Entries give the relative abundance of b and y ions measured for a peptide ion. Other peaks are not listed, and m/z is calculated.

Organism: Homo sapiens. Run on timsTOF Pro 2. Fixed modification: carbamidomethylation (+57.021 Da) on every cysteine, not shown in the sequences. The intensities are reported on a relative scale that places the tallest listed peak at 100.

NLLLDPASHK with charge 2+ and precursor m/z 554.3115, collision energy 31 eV
BEGIN PEAKS
228.134 -> 72 [b2]
284.172 -> 38 [y2]
341.218 -> 74 [b3]
371.204 -> 100 [y3]
539.294 -> 79 [y5]
654.321 -> 51 [y6]
767.405 -> 16 [y7]
880.489 -> 50 [y8]
END PEAKS

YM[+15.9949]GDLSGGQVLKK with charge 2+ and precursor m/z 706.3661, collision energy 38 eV
BEGIN PEAKS
311.106 -> 29 [b2]
388.292 -> 15 [y3]
487.360 -> 16 [y4]
596.238 -> 33 [b5]
729.462 -> 52 [y7]
816.494 -> 100 [y8]
925.372 -> 57 [b9]
929.578 -> 14 [y9]
1101.626 -> 59 [y11]
1248.662 -> 14 [y12]
END PEAKS

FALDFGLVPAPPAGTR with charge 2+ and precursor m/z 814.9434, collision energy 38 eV
BEGIN PEAKS
447.224 -> 37 [b4]
501.278 -> 13 [y5]
594.292 -> 72 [b5]
598.331 -> 42 [y6]
651.314 -> 49 [b6]
669.368 -> 13 [y7]
766.421 -> 100 [y8]
865.489 -> 13 [y9]
978.573 -> 63 [y10]
1035.595 -> 39 [y11]
1182.663 -> 57 [y12]
1297.690 -> 14 [y13]
END PEAKS

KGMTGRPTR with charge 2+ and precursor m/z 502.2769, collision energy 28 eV
BEGIN PEAKS
373.219 -> 100 [y3]
586.342 -> 29 [y5]
631.334 -> 73 [b6]
818.430 -> 41 [y7]
829.435 -> 25 [b8]
875.452 -> 22 [y8]
END PEAKS

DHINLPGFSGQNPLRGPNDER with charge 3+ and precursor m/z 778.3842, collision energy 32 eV
BEGIN PEAKS
253.093 -> 32 [b2]
304.162 -> 46 [y2]
366.177 -> 24 [b3]
422.207 -> 5 [y7²⁺]
480.220 -> 49 [b4]
593.304 -> 100 [b5]
676.837 -> 5 [y12²⁺]
687.306 -> 26 [y6]
720.353 -> 11 [y13²⁺]
793.887 -> 9 [y14²⁺]
822.398 -> 25 [y15²⁺]
870.924 -> 70 [y16²⁺]
927.466 -> 21 [y17²⁺]
981.479 -> 11 [b9]
984.488 -> 55 [y18²⁺]
1015.496 -> 12 [b19²⁺]
1041.030 -> 32 [y19²⁺]
1439.699 -> 19 [y13]
END PEAKS

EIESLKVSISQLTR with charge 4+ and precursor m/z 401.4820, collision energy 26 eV
BEGIN PEAKS
350.697 -> 100 [b6²⁺]
459.209 -> 9 [b4]
572.293 -> 63 [b5]
616.372 -> 19 [y11²⁺]
700.388 -> 11 [b6]
END PEAKS

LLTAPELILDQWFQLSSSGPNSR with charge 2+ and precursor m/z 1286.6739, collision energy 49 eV
BEGIN PEAKS
262.151 -> 22 [y2]
328.223 -> 38 [b3]
399.260 -> 41 [b4]
473.247 -> 55 [y4]
496.313 -> 39 [b5]
530.268 -> 32 [y5]
617.300 -> 52 [y6]
625.356 -> 31 [b6]
704.332 -> 100 [y7]
738.440 -> 85 [b7]
791.364 -> 46 [y8]
851.524 -> 22 [b8]
904.448 -> 61 [y9]
964.608 -> 21 [b9]
1032.507 -> 10 [y10]
1079.635 -> 27 [b10]
1179.575 -> 20 [y11]
1207.693 -> 22 [b11]
1365.655 -> 92 [y12]
1393.773 -> 21 [b12]
1493.713 -> 46 [y13]
1540.841 -> 21 [b13]
1608.740 -> 11 [y14]
1668.900 -> 22 [b14]
END PEAKS

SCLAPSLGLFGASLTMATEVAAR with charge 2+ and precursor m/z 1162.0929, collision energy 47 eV
BEGIN PEAKS
317.193 -> 83 [y3]
361.154 -> 35 [b3]
717.389 -> 38 [y7]
729.360 -> 100 [b7]
1046.534 -> 71 [b10]
1149.593 -> 21 [y11]
1174.593 -> 19 [b12]
1220.630 -> 16 [y12]
1277.652 -> 24 [y13]
1424.720 -> 21 [y14]
1537.804 -> 84 [y15]
END PEAKS

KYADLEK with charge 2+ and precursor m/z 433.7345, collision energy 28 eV
BEGIN PEAKS
276.155 -> 31 [y2]
389.239 -> 100 [y3]
478.230 -> 23 [b4]
504.266 -> 37 [y4]
591.314 -> 19 [b5]
720.356 -> 15 [b6]
738.367 -> 20 [y6]
END PEAKS

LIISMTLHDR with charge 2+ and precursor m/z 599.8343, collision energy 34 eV
BEGIN PEAKS
427.205 -> 56 [y3]
427.292 -> 51 [b4]
540.289 -> 50 [y4]
641.337 -> 84 [y5]
772.377 -> 12 [y6]
859.409 -> 100 [y7]
972.493 -> 60 [y8]
END PEAKS

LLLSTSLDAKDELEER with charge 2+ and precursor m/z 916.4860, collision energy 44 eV
BEGIN PEAKS
227.175 -> 17 [b2]
304.162 -> 75 [y2]
340.259 -> 27 [b3]
427.292 -> 14 [b4]
433.204 -> 42 [y3]
528.339 -> 14 [b5]
546.288 -> 73 [y4]
675.331 -> 70 [y5]
790.358 -> 12 [y6]
914.519 -> 92 [b9]
918.453 -> 67 [y7]
989.490 -> 28 [y8]
1104.517 -> 100 [y9]
1217.601 -> 29 [y10]
1304.633 -> 13 [y11]
1405.681 -> 36 [y12]
1492.713 -> 45 [y13]
1605.797 -> 12 [y14]
1657.853 -> 30 [b15]
END PEAKS

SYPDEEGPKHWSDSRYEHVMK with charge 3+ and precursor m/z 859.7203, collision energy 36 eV
BEGIN PEAKS
525.263 -> 100 [y8²⁺]
1032.440 -> 38 [b17²⁺]
1049.520 -> 12 [y8]
1150.504 -> 31 [b19²⁺]
1164.029 -> 27 [y19²⁺]
1164.547 -> 79 [y9]
1216.024 -> 26 [b20²⁺]
1528.634 -> 40 [b13]
END PEAKS